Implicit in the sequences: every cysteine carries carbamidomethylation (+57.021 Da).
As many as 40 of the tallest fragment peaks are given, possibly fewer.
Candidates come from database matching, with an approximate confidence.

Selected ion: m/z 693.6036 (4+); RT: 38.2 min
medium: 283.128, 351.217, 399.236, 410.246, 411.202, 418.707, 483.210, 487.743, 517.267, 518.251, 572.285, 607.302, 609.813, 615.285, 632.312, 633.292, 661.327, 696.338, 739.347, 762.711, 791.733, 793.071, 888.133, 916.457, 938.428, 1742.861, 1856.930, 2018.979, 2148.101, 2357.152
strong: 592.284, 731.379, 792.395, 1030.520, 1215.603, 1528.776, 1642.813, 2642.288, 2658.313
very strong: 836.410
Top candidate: LGIDPEKYNVNGGSIAIGHPFGMTGAR (confidence 90%)
Bond coverage: 10 of 26
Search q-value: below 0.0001
Source protein: acetyl-CoA C-acyltransferase (CCNA_03575, A0A0H3CFB3)
Organism: Caulobacter vibrioides
Fragment ions: 418.707: y8²⁺; 572.285: y11²⁺; 592.284: y6; 607.302: b6-H2O; 739.347: y7; 791.733: y23³⁺; 836.410: y8; 1030.520: b9; 1528.776: y16; 1642.813: y17; 2018.979: y20; 2658.313: y26

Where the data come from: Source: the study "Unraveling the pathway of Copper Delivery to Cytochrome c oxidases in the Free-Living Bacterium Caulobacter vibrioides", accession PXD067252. Species: Caulobacter vibrioides NA1000. The sample: strain: NA1000; material: whole cells. Proteolytic enzyme: trypsin. Spectrometer: timsTOF Pro.